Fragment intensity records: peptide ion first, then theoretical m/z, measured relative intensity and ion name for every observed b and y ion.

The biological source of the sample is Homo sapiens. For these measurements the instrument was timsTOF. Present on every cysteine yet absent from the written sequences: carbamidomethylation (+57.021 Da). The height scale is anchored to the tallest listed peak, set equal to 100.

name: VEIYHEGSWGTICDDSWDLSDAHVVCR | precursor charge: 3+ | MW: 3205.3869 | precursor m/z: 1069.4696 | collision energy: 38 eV
mz;relative abundance;annotation
342.20;47;b_3
528.77;100;y_9²⁺
670.35;37;y_5
771.37;19;b_6
828.39;40;b_7
856.41;74;y_7
915.42;43;b_8
943.44;40;y_8
974.42;88;y_16²⁺
1018.43;57;b_17²⁺
1024.94;67;y_17²⁺
1171.55;75;y_10
1190.01;64;y_20²⁺
1269.03;54;b_22²⁺
1351.57;44;y_23²⁺
1387.10;97;b_24²⁺
1433.10;58;y_24²⁺
1444.66;34;y_12
1559.69;22;y_13

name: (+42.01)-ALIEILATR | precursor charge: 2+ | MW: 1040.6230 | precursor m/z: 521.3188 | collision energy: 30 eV
mz;relative abundance;annotation
340.22;27;b_3
347.20;30;y_3
460.29;30;y_4
469.27;38;b_4
573.37;33;y_5
702.41;100;y_6
815.50;40;y_7

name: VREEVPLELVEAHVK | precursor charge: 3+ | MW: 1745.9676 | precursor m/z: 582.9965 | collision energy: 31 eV
mz;relative abundance;annotation
256.18;8;b_2
292.16;4;y_5²⁺
355.70;30;b_6²⁺
383.24;19;y_3
385.22;9;b_3
398.24;16;y_7²⁺
454.28;19;y_4
462.76;25;y_8²⁺
476.76;15;b_8²⁺
514.26;34;b_4
567.83;6;y_10²⁺
583.32;23;y_5
613.33;100;b_5
682.39;18;y_6
682.87;15;b_12²⁺
710.38;15;b_6
751.40;10;b_13²⁺
795.47;96;y_7
823.47;33;b_7
824.46;9;y_14²⁺
924.51;51;y_8
952.51;39;b_8
1037.60;7;y_9
1065.59;10;b_9
1134.65;7;y_10
1293.70;14;b_11